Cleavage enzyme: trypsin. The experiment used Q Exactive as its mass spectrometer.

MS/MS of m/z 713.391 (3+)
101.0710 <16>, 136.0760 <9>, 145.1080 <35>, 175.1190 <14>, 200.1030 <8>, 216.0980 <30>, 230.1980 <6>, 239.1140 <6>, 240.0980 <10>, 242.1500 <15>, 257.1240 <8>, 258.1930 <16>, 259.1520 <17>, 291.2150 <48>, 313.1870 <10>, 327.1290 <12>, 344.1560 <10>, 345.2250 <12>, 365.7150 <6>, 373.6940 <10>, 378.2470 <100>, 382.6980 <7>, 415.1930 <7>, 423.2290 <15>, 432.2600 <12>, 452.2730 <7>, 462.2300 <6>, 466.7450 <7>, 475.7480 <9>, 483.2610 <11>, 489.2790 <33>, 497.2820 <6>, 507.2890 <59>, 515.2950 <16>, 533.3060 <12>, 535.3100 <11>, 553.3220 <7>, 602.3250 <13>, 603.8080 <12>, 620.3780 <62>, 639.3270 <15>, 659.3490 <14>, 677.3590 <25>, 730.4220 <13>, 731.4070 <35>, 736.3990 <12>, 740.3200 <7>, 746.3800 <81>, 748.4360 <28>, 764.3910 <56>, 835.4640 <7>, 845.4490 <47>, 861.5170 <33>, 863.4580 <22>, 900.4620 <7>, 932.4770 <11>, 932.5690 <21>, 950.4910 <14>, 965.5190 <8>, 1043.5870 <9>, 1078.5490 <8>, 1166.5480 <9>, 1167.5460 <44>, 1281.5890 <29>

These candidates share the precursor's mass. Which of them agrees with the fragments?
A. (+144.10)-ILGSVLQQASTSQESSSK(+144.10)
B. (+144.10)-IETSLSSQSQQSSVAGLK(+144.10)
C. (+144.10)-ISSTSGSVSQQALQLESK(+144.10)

C; (+144.10)-ISSTSGSVSQQALQLESK(+144.10). The matched b and y ions number 3 for A, 2 for B and 16 for C.

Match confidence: 0.99
Peak identities:
- y(1), 291.22
- y(2), 378.25
- y(3), 507.29
- y(4), 620.38
- y(5), 748.44
- y(6), 861.52
- y(12)^2, 731.41
- b(1), 258.19
- b(2), 345.23
- b(3), 432.26
- b(4), 533.31
- b(6), 677.36
- b(7), 764.39
- b(8), 863.46
- b(9), 950.49
- b(10), 1078.55
- y(3)-H2O, 489.28
- y(5)-H2O, 730.42
- y(5)-H2O^2, 365.72
- y(8)-NH3, 1043.59
- b(4)-H2O, 515.30
- b(5)-H2O, 602.33
- b(6)-H2O, 659.35
- b(7)-H2O, 746.38
- b(8)-H2O, 845.45
- b(9)-H2O, 932.48
- a(1), 230.20
- a(7), 736.40
- a(8), 835.46
- int(QA), 200.10
- int(SQ), 216.10
- int(LQ), 242.15
- int(QQ), 257.12
- int(QAL), 313.19
- int(SQQ), 344.16
- int(SQQA), 415.19
- imm Q, 101.07
- whole tag, 145.11